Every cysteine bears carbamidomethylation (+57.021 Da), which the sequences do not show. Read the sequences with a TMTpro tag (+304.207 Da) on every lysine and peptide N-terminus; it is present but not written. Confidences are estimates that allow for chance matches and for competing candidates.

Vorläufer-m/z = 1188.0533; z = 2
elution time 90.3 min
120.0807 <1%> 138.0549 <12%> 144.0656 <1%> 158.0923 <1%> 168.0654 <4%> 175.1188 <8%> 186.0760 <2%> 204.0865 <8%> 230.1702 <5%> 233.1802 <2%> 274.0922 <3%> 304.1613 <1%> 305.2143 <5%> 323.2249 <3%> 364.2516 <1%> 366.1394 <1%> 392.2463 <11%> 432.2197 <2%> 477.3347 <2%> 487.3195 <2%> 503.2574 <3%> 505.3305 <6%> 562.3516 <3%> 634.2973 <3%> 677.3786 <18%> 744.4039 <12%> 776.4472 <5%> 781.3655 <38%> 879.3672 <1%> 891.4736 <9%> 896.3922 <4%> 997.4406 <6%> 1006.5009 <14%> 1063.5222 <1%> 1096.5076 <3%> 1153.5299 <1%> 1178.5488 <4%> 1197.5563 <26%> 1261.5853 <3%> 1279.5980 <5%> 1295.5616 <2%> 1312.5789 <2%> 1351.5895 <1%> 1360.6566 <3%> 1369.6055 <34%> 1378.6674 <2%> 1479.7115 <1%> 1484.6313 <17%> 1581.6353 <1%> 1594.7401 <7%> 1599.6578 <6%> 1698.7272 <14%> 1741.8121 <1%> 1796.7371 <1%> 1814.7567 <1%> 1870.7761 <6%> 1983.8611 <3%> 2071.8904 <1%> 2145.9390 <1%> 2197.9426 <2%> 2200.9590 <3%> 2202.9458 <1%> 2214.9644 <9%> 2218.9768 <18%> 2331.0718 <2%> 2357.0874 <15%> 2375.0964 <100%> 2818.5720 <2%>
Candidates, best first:
  SLGDVDDGDTVTDFMAQER 0.99
Modifications: only the fixed ones
Protein's organism: Rattus norvegicus
Neutral mass: 2374.092 Da
Ions assigned:
F immonium	120.0807
y1-NH3	158.0923
y1	175.1188
y2	304.1613
intact tag	305.2143
a1	364.2516
b1	392.2463
y3	432.2197
a2	477.3347
b2-H2O	487.3195
y4	503.2574
b2	505.3305
b3	562.3516
y5	634.2973
b4	677.3786
b5	776.4472
y6	781.3655
y7-NH3	879.3672
b6	891.4736
y7	896.3922
y8	997.4406
b7	1006.5009
b8	1063.5222
y9	1096.5076
b9	1178.5488
y10	1197.5563
b10-H2O	1261.5853
b10	1279.5980
y11-NH3	1295.5616
y11	1312.5789
y12-H2O	1351.5895
b11-H2O	1360.6566
y12	1369.6055
b11	1378.6674
b12	1479.7115
y13	1484.6313
y14-H2O	1581.6353
b13	1594.7401
y14	1599.6578
y15	1698.7272
b14	1741.8121
y16-NH3	1796.7371
y17	1870.7761
y18	1983.8611
prec	2375.0964

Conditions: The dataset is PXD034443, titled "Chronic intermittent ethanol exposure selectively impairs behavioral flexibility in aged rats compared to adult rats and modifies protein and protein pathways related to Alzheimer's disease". The analysed material came from Rattus norvegicus. Conditions of this sample: material: hippocampus; time: young adult (8 weeks old at start); tmt mix: ethanol gavage and water gavage rats; fraction: 8. The digestion used trypsin. Data acquired on Q Exactive HF.